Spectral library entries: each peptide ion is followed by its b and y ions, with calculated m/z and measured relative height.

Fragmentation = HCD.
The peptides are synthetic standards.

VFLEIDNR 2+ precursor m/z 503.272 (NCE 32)
175.119	3 "y_1"
247.144	42 "b_2"
289.162	34 "y_2"
360.228	4 "b_3"
380.203	2 "y_6(2+)"
404.189	9 "y_3"
453.738	1 "y_7(2+)"
489.271	2 "b_4"
517.273	28 "y_4"
646.315	52 "y_5"
759.400	100 "y_6"
906.468	20 "y_7"

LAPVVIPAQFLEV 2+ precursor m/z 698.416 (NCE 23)
118.086	4 "y_1"
185.128	3 "b_2"
247.129	13 "y_2"
282.181	2 "b_3"
360.213	5 "y_3"
381.250	8 "b_4"
480.318	55 "b_5"
507.281	4 "y_4"
593.402	100 "b_6"
635.340	2 "y_5"
690.455	2 "b_7"
761.492	1 "b_8"
803.430	67 "y_7"
889.551	4 "b_9"
916.514	12 "y_8"
1015.582	2 "y_9"
1036.619	6 "b_10"
1149.703	6 "b_11"
1278.746	2 "b_12"

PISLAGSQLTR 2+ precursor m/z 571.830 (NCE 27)
175.119	6 "y_1"
211.144	54 "b_2"
276.167	4 "y_2"
298.176	29 "b_3"
389.251	4 "y_3"
411.260	13 "b_4"
482.297	15 "b_5"
517.309	3 "y_4"
523.304	2 "y_10(2+)"
539.319	3 "b_6"
604.341	8 "y_5"
661.363	52 "y_6"
732.400	47 "y_7"
845.484	18 "y_8"
932.516	100 "y_9"
1045.600	10 "y_10"

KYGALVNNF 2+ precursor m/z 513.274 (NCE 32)
166.086	43 "y_1"
280.129	16 "y_2"
292.166	6 "b_2"
316.692	1 "b_6(2+)"
349.187	3 "b_3"
373.713	2 "b_7(2+)"
394.172	6 "y_3"
420.224	18 "b_4"
430.735	3 "b_8(2+)"
493.241	1 "y_4"
533.308	100 "b_5"
606.325	1 "y_5"
632.377	58 "b_6"
746.420	28 "b_7"
860.462	15 "b_8"

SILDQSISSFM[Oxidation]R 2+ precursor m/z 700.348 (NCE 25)
175.119	6 "y_1"
201.123	62 "b_2"
314.207	23 "b_3"
322.154	6 "y_2"
429.234	17 "b_4"
469.223	11 "y_3"
486.234	12 "y_8(2+)"
543.748	4 "y_9(2+)"
556.255	31 "y_4"
557.293	17 "b_5"
600.290	48 "y_10(2+)"
643.287	100 "y_5"
656.832	2 "y_11(2+)"
756.371	38 "y_6"
843.403	74 "y_7"
931.473	1 "b_9"
971.461	34 "y_8"
1086.488	69 "y_9"
1199.573	39 "y_10"
1225.577	1 "b_11"

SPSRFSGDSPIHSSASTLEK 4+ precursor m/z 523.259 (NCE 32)
147.113	33 "y_1"
185.092	24 "b_2"
276.155	14 "y_2"
288.150	6 "b_5(2+)"
360.177	3 "b_7(2+)"
389.239	4 "y_3"
417.691	23 "b_8(2+)"
423.539	8 "b_12(3+)"
428.225	5 "b_4"
461.207	10 "b_9(2+)"
480.243	54 "y_9(2+)"
505.239	4 "b_15(3+)"
509.733	9 "b_10(2+)"
575.294	4 "b_5"
577.319	11 "y_5"
585.312	23 "y_11(2+)"
628.828	22 "y_12(2+)"
635.982	100 "y_18(3+)"
648.356	12 "y_6"
662.326	18 "b_6"
668.332	65 "y_19(3+)"
686.341	11 "y_13(2+)"
714.852	9 "y_14(2+)"
719.347	5 "b_7"
735.388	26 "y_7"
757.355	7 "b_15(2+)"
758.368	12 "y_15(2+)"
822.420	54 "y_8"
834.374	25 "b_8"
921.406	5 "b_9"
959.479	16 "y_9"

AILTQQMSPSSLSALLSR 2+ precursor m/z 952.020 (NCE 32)
175.119	5 "y_1"
185.128	25 "b_2"
262.151	12 "y_2"
298.213	17 "b_3"
375.235	13 "y_3"
399.260	13 "b_4"
488.319	8 "y_4"
515.798	3 "y_10(2+)"
527.319	5 "b_5"
559.356	5 "y_5"
646.388	14 "y_6"
655.377	9 "b_6"
688.864	1 "y_13(2+)"
752.893	1 "y_14(2+)"
759.472	6 "y_7"
786.418	5 "b_7"
803.417	1 "y_15(2+)"
846.504	6 "y_8"
873.450	2 "b_8"
916.501	1 "y_17(2+)"
933.536	6 "y_9"
1030.589	100 "y_10"
1117.621	82 "y_11"
1248.662	56 "y_12"
1376.720	37 "y_13"
1504.779	14 "y_14"
1605.827	9 "y_15"
1718.911	1 "y_16"